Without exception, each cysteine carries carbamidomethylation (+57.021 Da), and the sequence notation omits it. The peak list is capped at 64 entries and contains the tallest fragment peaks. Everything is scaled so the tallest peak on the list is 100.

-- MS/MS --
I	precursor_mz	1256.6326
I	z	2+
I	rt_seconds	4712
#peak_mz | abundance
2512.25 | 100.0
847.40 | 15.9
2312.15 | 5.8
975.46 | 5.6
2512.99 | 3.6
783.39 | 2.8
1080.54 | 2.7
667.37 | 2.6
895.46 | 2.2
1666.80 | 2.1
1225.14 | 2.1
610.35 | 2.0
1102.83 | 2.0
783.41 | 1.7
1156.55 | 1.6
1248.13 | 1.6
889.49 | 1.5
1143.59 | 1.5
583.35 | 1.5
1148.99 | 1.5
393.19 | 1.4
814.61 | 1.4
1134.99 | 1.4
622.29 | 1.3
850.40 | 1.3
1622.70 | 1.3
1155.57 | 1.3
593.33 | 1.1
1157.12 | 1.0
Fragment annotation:
393.19 y3 +M[Oxidation]AR
622.29 y6 +GAT
847.40 y9 +PGA
975.46 y10 +Q
2312.15 y23
1156.55 y23^2+
610.35 b6
667.37 b7 +G
593.33 b6-NH3
1248.13 p-NH3^2+
2512.25 p
Ranking:
1) LSPAQLGDICVGNVLQPGAGATM[Oxidation]AR, probability 0.90
Modified residues: oxidation on M23; Monoisotopic mass: 2511.2574 Da; Precursor mass error: -2.7 ppm; Bond coverage: 7 of 24; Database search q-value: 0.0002; Taxon: Bos taurus; Stretches of unproven order: L1-S2, P3-L6, D8-L15, P17-A19, G20-T22, M23-R25

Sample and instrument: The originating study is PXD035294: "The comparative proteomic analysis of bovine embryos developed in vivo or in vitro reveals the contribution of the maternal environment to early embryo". Sample species: Bos taurus. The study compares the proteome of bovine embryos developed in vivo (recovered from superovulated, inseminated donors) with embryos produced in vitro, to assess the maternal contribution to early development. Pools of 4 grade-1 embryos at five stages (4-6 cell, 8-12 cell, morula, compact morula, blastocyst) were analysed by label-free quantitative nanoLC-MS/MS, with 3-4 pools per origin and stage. Sample conditions: material: pool of 4 embryos; time: 4-6 cell stage. Digested with trypsin. These spectra were measured on timsTOF.